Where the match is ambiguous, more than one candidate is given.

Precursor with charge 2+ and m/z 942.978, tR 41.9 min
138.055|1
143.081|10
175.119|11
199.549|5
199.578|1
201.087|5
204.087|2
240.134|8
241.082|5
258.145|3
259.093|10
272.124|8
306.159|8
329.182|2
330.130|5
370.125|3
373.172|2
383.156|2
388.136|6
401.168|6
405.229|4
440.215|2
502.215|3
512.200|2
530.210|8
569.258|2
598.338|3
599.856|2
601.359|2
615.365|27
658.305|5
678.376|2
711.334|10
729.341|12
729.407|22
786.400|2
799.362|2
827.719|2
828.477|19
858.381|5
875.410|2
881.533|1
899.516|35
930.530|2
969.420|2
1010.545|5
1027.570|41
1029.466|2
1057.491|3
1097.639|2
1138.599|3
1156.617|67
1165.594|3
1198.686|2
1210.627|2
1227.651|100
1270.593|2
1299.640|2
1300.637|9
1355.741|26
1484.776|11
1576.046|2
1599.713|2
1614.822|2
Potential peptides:
#1 AAEEEKAEQAVNPLVMR (firm)
Explained intensity: 88%
Bond coverage: 14 of 16
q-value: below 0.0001
Taxon: Schistosoma mansoni
Measured neutral mass: 1883.941 Da
Order taken from the database: P13-L14
Identified fragments:
143.081: b2
175.119: y1
201.087: internal-AE
240.134: internal-EK-H2O
241.082: internal-EE-H2O
258.145: internal-EK
259.093: internal-EE
272.124: b3
306.159: y2
329.182: internal-EKA
330.130: internal-AEE
370.125: internal-EEE-H2O
373.172: a4
383.156: b4-H2O
388.136: internal-EEE
401.168: b4
405.229: y3
502.215: a5
512.200: b5-H2O
530.210: b5
598.338: y5-NH3
615.365: y5
658.305: b6
678.376: y12^2+
711.334: b7-H2O
729.341: b7
729.407: y6
828.477: y7
858.381: b8
899.516: y8
969.420: b9-NH3
1010.545: y9-NH3
1027.570: y9
1138.599: y10-H2O
1156.617: y10
1210.627: y11-NH3
1227.651: y11
1270.593: b12
1355.741: y12

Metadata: The sample comes from Schistosoma mansoni. Conditions of this sample: material: esophageal fragment; time: adult, 45 days after mouse infection. Proteins were subjected to digestion with trypsin.